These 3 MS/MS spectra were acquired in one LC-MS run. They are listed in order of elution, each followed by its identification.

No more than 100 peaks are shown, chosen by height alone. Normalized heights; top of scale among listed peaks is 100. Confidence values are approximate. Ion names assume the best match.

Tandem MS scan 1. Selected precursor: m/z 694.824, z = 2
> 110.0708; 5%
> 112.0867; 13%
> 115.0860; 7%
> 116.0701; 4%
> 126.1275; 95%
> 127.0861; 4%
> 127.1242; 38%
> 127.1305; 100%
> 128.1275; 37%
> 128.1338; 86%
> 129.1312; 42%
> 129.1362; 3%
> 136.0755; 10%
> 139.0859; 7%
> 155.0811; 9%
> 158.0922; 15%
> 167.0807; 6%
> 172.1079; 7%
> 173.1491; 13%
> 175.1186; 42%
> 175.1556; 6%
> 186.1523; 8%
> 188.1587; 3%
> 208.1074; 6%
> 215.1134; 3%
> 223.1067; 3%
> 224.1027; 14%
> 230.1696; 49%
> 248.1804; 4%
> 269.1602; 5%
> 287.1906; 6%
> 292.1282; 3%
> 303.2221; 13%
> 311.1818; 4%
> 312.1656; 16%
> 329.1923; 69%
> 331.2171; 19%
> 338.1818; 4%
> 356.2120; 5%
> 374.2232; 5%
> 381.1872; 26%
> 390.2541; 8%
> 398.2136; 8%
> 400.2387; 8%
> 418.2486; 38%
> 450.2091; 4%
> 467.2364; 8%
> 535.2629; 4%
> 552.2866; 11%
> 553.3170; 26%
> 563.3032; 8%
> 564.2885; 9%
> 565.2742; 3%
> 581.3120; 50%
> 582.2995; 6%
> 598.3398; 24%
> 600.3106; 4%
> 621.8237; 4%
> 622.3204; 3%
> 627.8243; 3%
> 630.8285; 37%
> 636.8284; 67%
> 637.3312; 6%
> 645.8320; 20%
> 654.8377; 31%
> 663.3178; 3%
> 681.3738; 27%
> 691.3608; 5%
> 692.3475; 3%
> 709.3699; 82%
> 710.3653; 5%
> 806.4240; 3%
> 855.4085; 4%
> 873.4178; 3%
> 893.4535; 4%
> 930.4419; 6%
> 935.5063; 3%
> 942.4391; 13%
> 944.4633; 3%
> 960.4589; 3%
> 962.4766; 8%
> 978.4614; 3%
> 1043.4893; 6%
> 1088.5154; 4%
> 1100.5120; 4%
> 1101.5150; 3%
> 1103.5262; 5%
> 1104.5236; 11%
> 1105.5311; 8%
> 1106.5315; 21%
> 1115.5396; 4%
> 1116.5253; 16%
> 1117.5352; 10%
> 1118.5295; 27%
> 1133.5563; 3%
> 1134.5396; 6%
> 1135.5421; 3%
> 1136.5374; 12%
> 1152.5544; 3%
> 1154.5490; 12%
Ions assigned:
175.1186  y1
329.1923  y3
331.2171  b1
418.2486  b2
581.3120  b3
709.3699  b4
806.4240  b5
893.4535  b6
158.0922  y1-NH3
215.1134  y2-NH3
311.1818  y3-H2O
312.1656  y3-NH3
398.2136  y4-H3PO4
582.2995  y6-H3PO4
873.4178  y8-H3PO4
960.4589  y9-H3PO4
400.2387  b2-H2O
563.3032  b3-H2O
691.3608  b4-H2O
692.3475  b4-NH3
962.4766  b7-H3PO4
303.2221  a1
390.2541  a2
553.3170  a3
681.3738  a4
645.8320  parent-H3PO4 2+
127.0861  PG-CO internal
155.0811  PG internal
292.1282  YQ internal
112.0867  Imm-R-NH3
136.0755  Imm-Y
230.1696  cleaved tag
126.1275  tag reporter
127.1242  tag reporter
127.1305  tag reporter
128.1275  tag reporter
128.1338  tag reporter
129.1312  tag reporter
129.1362  tag reporter
Suggested sequence: [+229.1629]-TSYQPSS[+79.9663]PGR [0.99]
Explained intensity: 64%; Backbone bonds with an ion: 8 of 9; From protein: Tripartite motif-containing protein 29 (TRIM29, Q14134); Precursor neutral mass: 1387.633 Da; Stretches of unproven order: P8-G9

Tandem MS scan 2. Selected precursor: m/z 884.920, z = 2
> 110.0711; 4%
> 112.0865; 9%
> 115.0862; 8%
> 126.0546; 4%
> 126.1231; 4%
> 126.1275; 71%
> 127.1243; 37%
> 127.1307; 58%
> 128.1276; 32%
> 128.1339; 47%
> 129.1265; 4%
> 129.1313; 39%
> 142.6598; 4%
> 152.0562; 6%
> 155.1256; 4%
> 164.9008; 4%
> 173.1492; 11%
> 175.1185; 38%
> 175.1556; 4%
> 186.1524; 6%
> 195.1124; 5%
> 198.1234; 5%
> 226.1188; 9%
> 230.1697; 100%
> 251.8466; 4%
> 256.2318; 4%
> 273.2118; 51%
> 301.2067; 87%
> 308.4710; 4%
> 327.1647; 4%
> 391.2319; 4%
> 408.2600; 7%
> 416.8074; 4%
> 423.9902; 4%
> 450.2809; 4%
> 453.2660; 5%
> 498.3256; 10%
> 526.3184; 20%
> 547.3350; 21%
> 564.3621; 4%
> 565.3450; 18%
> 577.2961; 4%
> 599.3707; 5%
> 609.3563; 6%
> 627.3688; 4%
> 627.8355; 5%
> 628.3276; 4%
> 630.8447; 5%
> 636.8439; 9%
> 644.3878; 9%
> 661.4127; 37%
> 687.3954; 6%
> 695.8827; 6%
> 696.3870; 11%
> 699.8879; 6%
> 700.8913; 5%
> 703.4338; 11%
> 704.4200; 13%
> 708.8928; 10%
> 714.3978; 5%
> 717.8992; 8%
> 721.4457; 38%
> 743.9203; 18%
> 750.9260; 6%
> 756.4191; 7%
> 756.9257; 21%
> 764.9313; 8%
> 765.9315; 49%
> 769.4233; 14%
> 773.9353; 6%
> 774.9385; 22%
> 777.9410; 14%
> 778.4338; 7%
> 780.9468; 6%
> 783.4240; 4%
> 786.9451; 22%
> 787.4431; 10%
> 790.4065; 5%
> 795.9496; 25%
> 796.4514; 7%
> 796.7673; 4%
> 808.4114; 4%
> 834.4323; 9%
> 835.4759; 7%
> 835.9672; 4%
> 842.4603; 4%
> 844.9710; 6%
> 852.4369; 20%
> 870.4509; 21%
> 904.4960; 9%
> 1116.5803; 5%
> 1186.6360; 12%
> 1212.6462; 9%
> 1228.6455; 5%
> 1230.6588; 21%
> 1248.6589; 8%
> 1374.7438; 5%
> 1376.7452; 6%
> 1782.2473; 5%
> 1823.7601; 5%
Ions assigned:
175.1185  y1
721.4457  y6
301.2067  b1
526.3184  b3
627.3688  b4
714.3978  b5
704.4200  y6-NH3
609.3563  b4-H2O
696.3870  b5-H2O
783.4240  b6-H3PO4
273.2118  a1
498.3256  a3
599.3707  a4
327.1647  PQT internal
391.2319  PPPV internal
450.2809  PPVR internal
547.3350  PPPVR internal
112.0865  Imm-R-NH3
230.1697  cleaved tag
126.1231  tag reporter
126.1275  tag reporter
127.1243  tag reporter
127.1307  tag reporter
128.1276  tag reporter
128.1339  tag reporter
129.1265  tag reporter
129.1313  tag reporter
Suggested sequence: [+229.1629]-APQTSS[+79.9663]S[+79.9663]PPPVRR [0.95]
Explained intensity: 52%; Backbone bonds with an ion: 6 of 12; From protein: Serine/arginine repetitive matrix protein 1 (SRRM1, Q8IYB3); Precursor neutral mass: 1767.825 Da; Stretches of unproven order: P2-Q3, P8-R12

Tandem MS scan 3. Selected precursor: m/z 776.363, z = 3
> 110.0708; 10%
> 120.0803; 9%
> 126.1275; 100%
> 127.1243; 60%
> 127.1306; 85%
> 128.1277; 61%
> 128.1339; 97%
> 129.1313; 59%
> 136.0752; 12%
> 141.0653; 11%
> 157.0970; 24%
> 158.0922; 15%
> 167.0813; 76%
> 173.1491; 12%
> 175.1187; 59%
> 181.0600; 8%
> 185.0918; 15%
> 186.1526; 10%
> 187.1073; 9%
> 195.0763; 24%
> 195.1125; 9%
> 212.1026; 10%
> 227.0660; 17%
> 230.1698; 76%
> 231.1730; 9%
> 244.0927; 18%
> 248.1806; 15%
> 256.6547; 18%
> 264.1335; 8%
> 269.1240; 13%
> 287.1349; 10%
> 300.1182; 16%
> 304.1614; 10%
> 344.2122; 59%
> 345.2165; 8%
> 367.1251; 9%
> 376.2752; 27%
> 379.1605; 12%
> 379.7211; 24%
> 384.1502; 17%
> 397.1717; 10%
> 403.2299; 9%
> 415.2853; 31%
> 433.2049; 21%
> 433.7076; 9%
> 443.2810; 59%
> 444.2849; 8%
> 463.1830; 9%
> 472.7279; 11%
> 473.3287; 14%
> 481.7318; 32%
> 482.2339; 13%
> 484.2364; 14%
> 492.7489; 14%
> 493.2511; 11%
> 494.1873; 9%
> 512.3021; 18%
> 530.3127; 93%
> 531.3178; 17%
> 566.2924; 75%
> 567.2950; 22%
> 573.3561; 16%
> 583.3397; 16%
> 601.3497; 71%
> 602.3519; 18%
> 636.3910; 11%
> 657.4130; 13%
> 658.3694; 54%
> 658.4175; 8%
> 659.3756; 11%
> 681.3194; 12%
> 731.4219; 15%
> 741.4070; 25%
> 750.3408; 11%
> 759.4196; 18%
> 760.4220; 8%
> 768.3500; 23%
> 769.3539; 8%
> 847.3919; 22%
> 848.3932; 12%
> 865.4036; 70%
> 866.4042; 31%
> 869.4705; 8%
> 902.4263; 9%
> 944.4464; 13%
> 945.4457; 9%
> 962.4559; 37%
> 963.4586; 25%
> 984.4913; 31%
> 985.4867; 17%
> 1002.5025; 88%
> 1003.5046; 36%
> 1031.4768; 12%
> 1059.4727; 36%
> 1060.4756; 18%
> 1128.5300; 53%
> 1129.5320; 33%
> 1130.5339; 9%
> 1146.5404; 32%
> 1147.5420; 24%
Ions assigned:
175.1187  y1
304.1614  y2
403.2299  y3
566.2924  y4
681.3194  y5
768.3500  y6
865.4036  y7
433.2049  y7 2+
962.4559  y8
481.7318  y8 2+
344.2122  b1
443.2810  b2
530.3127  b3
601.3497  b4
658.3694  b5
759.4196  b6
1002.5025  b8
158.0922  y1-NH3
287.1349  y2-NH3
750.3408  y6-H2O
847.3919  y7-H2O
944.4464  y8-H2O
472.7279  y8-H2O 2+
1031.4768  y9-H3PO4
1128.5300  y10-H3PO4
512.3021  b3-H2O
583.3397  b4-H2O
741.4070  b6-H2O
869.4705  b7-H2O
984.4913  b8-H2O
415.2853  a2
573.3561  a4
731.4219  a6
157.0970  PS-CO internal
167.0813  PS-H2O internal
185.0918  PS internal
187.1073  VS internal
195.1125  PP internal
244.0927  QD internal
300.1182  PSD internal
397.1717  PPSD internal
463.1830  PSDY internal
136.0752  Imm-Y
230.1698  cleaved tag
126.1275  tag reporter
127.1243  tag reporter
127.1306  tag reporter
128.1277  tag reporter
128.1339  tag reporter
129.1313  tag reporter
231.1730  cleaved tag M+1
345.2165  b1 M+1
433.7076  y7 2+ M+1
444.2849  b2 M+1
482.2339  y8 2+ M+1
531.3178  b3 M+1
567.2950  y4 M+1
602.3519  b4 M+1
659.3756  b5 M+1
760.4220  b6 M+1
769.3539  y6 M+1
848.3932  y7-H2O M+1
866.4042  y7 M+1
945.4457  y8-H2O M+1
963.4586  y8 M+1
985.4867  b8-H2O M+1
1003.5046  b8 M+1
1129.5320  y10-H3PO4 M+1
1130.5339  y10-H3PO4 M+2
Suggested sequence: [+229.1629]-NVSAGTQDVPS[+79.9663]PPSDYVER [0.98]
Explained intensity: 82%; Backbone bonds with an ion: 15 of 18; From protein: Occludin (OCLN, Q16625); Precursor neutral mass: 2326.067 Da; Stretches of unproven order: Q7-D8, V9-S11

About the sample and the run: Sample origin: Homo sapiens. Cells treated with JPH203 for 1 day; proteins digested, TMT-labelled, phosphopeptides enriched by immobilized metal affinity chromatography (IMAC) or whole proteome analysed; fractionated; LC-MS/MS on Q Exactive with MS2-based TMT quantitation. Experimental condition: strain: HuCCT1; material: biliary tract cancer cells; extract: IMAC phosphopeptide enrichment. The proteins were cleaved with trypsin. The instrument in this experiment was Q Exactive.